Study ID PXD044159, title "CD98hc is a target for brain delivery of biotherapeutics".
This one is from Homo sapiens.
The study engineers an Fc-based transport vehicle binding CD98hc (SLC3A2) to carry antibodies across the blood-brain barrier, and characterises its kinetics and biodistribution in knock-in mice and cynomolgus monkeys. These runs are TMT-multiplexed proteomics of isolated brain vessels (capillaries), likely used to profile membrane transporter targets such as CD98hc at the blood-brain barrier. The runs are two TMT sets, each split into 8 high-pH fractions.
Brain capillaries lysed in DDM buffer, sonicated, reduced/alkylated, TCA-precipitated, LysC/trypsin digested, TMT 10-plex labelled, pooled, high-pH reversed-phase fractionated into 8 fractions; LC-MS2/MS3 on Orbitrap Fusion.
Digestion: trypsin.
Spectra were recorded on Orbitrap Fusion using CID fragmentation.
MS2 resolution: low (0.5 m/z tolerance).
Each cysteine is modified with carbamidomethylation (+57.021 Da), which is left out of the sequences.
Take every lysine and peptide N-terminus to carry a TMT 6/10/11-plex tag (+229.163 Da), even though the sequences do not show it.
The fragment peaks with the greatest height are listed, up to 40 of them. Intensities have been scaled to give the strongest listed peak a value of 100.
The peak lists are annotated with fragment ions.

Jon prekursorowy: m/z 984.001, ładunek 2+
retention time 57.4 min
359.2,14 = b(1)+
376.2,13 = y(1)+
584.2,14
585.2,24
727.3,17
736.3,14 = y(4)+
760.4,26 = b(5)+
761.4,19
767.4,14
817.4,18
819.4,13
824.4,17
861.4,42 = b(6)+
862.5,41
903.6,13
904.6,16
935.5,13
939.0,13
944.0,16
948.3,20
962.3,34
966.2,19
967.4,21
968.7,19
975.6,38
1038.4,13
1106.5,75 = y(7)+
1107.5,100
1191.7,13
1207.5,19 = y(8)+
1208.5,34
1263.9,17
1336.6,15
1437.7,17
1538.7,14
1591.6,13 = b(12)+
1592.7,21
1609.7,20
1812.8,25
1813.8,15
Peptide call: EATTQTPWSCAEK
P(correct): 90%
Elemental formula: C79[13C]8H137N19[15N]2O28S; Explained intensity: 24%; Cleavages seen: 5 of 12; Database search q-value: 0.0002; Organism: Homo sapiens; Measured neutral mass: 1965.987 Da; Residues the ladder does not order: A2-Q5, P7-S9, C10-E12